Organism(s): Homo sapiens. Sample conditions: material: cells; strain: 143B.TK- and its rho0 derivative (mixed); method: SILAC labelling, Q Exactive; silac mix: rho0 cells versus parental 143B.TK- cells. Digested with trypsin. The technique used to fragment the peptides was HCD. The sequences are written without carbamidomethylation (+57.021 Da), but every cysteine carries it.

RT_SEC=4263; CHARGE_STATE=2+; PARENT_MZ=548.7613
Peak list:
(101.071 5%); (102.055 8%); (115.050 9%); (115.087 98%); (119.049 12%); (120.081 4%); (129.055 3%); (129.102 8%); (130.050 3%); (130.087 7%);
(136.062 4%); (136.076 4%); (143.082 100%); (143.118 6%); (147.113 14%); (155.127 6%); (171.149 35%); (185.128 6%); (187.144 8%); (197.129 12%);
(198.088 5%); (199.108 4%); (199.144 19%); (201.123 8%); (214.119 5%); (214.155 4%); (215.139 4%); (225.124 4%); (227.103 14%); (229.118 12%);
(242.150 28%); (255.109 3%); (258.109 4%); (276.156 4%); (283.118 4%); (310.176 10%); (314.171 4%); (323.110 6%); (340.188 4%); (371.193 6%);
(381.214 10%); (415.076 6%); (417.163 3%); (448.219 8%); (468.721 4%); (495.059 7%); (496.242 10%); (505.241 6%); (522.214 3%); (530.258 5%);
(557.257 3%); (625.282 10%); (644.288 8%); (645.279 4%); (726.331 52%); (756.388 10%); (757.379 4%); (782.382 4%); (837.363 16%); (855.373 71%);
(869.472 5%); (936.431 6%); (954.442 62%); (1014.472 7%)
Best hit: [Carbamyl]-VVETEDAYK
Reliability: 0.99
PTMs: carbamylation on the N-terminus | Calculated mass: 1095.5084 Da | Error: -0.3 ppm | Matched intensity: 67% | Backbone bonds with an ion: 8 of 8 | Species: Homo sapiens | Observed mass: 1095.508 Da
Peaks accounted for: {"immonium E": 102.055, "a1": 115.087, "y1-H2O": 129.102, "y1-NH3": 130.087, "immonium Y": 136.076, "b1": 143.082, "y1": 147.113, "VE-CO internal": 201.123, "a2": 214.155, "VE internal": 229.118, "b2": 242.150, "y2": 310.176, "b3": 371.193, "y3": 381.214, "TEDA internal": 417.163, "y8-H2O++": 468.721, "y4": 496.242, "y5": 625.282, "y6": 726.331, "y7-H2O": 837.363, "y7": 855.373, "y8-H2O": 936.431, "y8": 954.442}